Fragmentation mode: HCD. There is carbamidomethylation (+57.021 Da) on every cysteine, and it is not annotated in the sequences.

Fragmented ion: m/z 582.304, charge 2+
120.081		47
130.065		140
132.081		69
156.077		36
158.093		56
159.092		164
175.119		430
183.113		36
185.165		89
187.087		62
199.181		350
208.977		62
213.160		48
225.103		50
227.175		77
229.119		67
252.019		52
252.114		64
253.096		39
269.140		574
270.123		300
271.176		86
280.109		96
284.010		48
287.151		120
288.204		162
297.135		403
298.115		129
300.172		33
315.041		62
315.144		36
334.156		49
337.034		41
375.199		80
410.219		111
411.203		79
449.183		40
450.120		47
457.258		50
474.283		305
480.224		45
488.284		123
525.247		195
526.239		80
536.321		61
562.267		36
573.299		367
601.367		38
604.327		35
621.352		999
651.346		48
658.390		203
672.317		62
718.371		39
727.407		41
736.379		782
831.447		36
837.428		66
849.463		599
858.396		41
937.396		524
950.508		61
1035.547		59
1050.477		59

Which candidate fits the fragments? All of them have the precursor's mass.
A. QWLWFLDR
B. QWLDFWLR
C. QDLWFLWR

Answer: B, QWLDFWLR. Matched b and y ions: 5 for A, 8 for B and 4 for C.

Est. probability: 0.99
Labelled peaks:
120.081: Imm-F
158.093: y1-NH3
159.092: Imm-W
175.119: y1
229.119: int(LD)
271.176: y2-NH3
287.151: a2
288.204: y2
297.135: b2-H2O
298.115: b2-NH3
300.172: int(WL)
315.144: b2
334.156: int(FW)
410.219: b3-H2O
411.203: b3-NH3
449.183: int(DFW)
457.258: y3-NH3
474.283: y3
525.247: b4-H2O
562.267: int(WLDF)
573.299: p-H2O++
604.327: y4-NH3
621.352: y4
672.317: b5-H2O
718.371: y5-H2O
736.379: y5
831.447: y6-H2O
849.463: y6
858.396: b6-H2O
1035.547: y7